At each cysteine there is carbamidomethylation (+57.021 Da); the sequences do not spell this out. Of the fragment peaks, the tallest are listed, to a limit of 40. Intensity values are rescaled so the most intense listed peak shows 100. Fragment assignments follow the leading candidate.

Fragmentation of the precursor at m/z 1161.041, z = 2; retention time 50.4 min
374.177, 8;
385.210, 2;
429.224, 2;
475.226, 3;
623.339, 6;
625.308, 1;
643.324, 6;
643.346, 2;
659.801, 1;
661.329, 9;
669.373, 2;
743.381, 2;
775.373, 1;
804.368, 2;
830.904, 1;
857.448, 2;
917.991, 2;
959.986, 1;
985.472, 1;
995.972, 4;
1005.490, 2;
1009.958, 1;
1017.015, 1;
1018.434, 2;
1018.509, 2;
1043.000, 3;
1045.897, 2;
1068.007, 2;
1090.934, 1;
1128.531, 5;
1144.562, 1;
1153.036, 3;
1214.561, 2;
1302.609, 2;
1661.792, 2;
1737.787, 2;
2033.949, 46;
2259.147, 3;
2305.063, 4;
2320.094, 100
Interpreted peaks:
1214.561  y11
830.904  y15^2
2033.949  y18
385.210  b4
661.329  b6
857.448  b8
643.324  b6-H2O
374.177  int PFE
First choice: TSVPFEPVYSDGNASFVADYR
Probability: 90%
Alternatives: none found
Modifications: none
Backbone bonds with an ion: 5 of 20
Order taken from the database: T1-V3, F5-E6, P7-V8, Y9-S10, D11-R21

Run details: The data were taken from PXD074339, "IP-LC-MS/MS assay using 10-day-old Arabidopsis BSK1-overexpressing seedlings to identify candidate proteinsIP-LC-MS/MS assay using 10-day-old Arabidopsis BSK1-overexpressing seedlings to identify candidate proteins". The sample comes from Arabidopsis thaliana. The sample: material: seedlings; time: 10 days; extract: anti-GFP immunoprecipitation. Proteolytic enzyme: trypsin. Fragmentation by CID; spectra measured on timsTOF Pro.